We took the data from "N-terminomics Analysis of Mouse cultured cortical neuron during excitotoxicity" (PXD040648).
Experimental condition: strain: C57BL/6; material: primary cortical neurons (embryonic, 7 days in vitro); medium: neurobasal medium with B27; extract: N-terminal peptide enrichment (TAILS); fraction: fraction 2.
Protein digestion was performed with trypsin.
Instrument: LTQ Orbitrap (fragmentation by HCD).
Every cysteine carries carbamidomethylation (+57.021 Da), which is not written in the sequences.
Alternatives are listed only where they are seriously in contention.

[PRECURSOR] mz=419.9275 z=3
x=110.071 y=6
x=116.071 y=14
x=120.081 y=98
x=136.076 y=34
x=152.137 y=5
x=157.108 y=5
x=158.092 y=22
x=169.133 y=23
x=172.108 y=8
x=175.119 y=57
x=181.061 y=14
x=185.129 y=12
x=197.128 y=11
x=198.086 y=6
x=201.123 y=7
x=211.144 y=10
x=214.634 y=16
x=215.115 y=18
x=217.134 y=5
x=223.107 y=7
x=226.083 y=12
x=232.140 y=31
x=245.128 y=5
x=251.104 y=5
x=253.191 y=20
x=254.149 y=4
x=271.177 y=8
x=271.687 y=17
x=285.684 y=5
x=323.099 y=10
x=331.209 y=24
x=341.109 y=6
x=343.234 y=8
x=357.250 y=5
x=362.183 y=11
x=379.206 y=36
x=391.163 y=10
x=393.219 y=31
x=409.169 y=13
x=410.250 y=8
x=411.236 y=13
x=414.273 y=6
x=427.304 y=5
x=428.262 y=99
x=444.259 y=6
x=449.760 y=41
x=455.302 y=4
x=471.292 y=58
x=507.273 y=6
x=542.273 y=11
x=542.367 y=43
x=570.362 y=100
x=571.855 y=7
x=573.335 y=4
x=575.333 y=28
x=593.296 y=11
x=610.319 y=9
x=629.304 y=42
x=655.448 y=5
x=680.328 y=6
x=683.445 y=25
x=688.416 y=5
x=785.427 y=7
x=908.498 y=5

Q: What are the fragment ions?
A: 175.119: y1; 232.140: y2; 331.209: y3; 428.262: y4; 214.634: y4²⁺; 575.333: y5; 688.416: y6; 571.855: y11²⁺; 116.071: b1; 343.234: b3; 414.273: b4; 471.292: b5; 570.362: b6; 285.684: b6²⁺; 683.445: b7; 157.108: y1-H2O; 158.092: y1-NH3; 215.115: y2-NH3; 410.250: y4-H2O; 411.236: y4-NH3; 449.760: y9-NH3²⁺; 542.367: a6; 655.448: a7; 169.133: int(PV-CO); 197.128: int(PV); 217.134: int(FP-CO); 245.128: int(FP); 254.149: int(PVG); 120.081: Imm-F

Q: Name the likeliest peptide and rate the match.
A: (me2)-SAK(me2)AGVIFPVGR (90%)

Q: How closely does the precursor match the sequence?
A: The expected m/z is 419.9274, making the error +0.1 ppm.

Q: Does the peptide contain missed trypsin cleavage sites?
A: The peptide contains none.

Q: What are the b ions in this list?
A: b1, b3, b4, b5, b6 and b7.